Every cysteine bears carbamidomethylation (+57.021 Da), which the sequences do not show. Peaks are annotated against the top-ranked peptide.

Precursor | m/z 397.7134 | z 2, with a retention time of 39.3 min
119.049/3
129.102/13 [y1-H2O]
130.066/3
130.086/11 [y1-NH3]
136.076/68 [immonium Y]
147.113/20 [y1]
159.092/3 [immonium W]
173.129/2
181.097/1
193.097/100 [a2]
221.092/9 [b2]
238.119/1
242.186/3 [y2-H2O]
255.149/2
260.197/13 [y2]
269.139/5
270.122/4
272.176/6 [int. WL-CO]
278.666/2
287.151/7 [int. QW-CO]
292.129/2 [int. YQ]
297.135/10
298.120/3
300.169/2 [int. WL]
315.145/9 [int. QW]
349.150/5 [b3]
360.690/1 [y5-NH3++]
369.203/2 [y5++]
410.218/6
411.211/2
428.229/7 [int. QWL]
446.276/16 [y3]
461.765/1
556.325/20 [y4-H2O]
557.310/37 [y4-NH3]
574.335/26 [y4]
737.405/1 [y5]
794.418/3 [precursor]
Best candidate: GYQWLK (99%)
Monoisotopic mass: 793.4123 Da; Error: -0.0 ppm; Explained intensity: 90%; Bonds covered: 5 of 5; Measured neutral mass: 793.412 Da

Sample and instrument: The sample under study is from Homo sapiens. Digestion was done with trypsin. The experiment used HCD for fragmentation.